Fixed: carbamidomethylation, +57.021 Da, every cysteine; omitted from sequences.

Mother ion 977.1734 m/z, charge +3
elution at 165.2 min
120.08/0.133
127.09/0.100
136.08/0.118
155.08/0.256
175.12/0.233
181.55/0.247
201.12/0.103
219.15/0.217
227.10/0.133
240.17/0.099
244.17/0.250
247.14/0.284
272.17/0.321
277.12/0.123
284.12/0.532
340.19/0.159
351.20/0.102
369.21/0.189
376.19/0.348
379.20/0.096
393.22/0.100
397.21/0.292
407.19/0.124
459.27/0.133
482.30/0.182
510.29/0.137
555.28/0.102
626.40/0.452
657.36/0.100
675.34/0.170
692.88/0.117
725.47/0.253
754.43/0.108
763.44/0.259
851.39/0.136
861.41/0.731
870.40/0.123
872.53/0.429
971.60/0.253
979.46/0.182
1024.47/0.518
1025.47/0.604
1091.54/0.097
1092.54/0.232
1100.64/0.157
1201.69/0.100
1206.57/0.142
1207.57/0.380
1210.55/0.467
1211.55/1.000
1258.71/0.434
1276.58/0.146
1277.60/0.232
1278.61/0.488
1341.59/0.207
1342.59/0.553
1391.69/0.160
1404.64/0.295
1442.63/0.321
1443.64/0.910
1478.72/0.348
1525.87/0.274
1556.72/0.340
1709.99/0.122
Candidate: YGGPPPDSVYSGVQPGIGTEVFVGK[Propionyl]IPR (prob. 0.40); none of these (prob. 0.60)
Measured neutral mass: 2928.498 Da
Fragment assignments: [(120.08, "Imm-F"), (136.08, "Imm-Y"), (175.12, "y1"), (272.17, "y2"), (376.19, "internal-EVF"), (407.19, "internal-PPPD"), (555.28, "internal-PGIGTE"), (626.40, "y5"), (725.47, "y6"), (754.43, "y14-H2O++"), (763.44, "y14++"), (870.40, "b9"), (872.53, "y7"), (971.60, "y8"), (1100.64, "y9"), (1201.69, "y10"), (1258.71, "y11"), (1276.58, "b13"), (1404.64, "b14"), (1525.87, "y14")]

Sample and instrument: The study covers Escherichia coli and Homo sapiens. Live, formaldehyde-fixed or fixed+permeabilized A549 cells labeled with 1 mM NHS ester for 30 min, Tris-quenched, formaldehyde reversed by boiling, SP3 cleanup, trypsin digest, C18 ZipTip; nanoLC C18 50 cm, Orbitrap Eclipse DDA stepped HCD. Experimental condition: strain: A549; material: cells; treatment: 4% formaldehyde fixation; dose: 1 mM labeling reagent; time: 30 min labeling; medium: Ham's F-12K with 10% FBS. The digestion used trypsin. The measurements used Orbitrap Eclipse as the mass spectrometer and HCD for fragmentation.